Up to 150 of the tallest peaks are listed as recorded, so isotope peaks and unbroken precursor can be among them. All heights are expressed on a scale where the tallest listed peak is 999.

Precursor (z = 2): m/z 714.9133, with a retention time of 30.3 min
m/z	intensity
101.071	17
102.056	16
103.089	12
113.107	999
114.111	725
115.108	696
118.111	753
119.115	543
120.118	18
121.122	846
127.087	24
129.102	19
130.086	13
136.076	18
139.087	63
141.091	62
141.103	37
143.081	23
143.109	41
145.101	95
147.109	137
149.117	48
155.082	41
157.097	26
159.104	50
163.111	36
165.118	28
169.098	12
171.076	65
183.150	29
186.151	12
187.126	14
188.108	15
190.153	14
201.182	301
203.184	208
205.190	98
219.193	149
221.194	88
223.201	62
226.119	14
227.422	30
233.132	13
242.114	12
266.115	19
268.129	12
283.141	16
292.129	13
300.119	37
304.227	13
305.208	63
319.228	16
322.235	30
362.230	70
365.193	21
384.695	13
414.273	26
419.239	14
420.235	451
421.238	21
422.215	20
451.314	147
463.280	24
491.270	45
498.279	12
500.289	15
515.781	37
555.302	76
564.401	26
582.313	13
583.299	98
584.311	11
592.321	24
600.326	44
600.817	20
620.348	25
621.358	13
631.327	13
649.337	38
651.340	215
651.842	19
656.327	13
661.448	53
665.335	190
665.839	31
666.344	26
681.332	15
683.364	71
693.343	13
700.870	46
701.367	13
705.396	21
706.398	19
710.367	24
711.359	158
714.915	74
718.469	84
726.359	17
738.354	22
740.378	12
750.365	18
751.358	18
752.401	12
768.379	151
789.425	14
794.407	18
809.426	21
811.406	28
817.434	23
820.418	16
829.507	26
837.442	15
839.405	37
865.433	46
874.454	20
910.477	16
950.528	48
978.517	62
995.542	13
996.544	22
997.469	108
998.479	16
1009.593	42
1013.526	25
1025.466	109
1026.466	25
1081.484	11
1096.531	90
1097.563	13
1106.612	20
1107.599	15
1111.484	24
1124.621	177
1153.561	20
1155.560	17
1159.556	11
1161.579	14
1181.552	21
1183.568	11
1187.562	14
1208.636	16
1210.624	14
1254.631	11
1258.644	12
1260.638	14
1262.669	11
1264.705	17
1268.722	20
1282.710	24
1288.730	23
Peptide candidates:
1. [+304.2054]-DYQGPLK[+304.2054]: 99%
Elemental formula: C51[13C]14H105N15[15N]2O18
Calculated monoisotopic mass: 1427.8234 Da
Error: -7.9 ppm
Share of listed intensity explained: 59%
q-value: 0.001
Protein: ATP-citrate synthase (ACLY, A0A8C2R286)
Peak annotations:
mz,ion
101.071,Q immonium
113.107,tag reporter
114.111,tag reporter
115.108,tag reporter
118.111,tag reporter
119.115,tag reporter
120.118,tag reporter
121.122,tag reporter
136.076,Y immonium
283.141,internal-QGP
305.208,intact tag
420.235,b1
421.238,b1 iso1
451.314,y1
555.302,a2
564.401,y2
583.299,b2
661.448,y3
683.364,a3
693.343,b3-18
711.359,b3
714.915,p^2+
718.469,y4
750.365,b4-18
751.358,b4-17
768.379,b4
829.507,y5-17
837.442,a5
865.433,b5
978.517,b6
1009.593,y6

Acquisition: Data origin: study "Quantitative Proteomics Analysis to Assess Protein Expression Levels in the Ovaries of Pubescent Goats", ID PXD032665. The origin of the sample is Capra hircus. Sample conditions: strain: Anhui white goat; material: ovary; itraq mix: prepubertal and pubertal ovaries. Protease used: trypsin. Instrument = Q Exactive HF.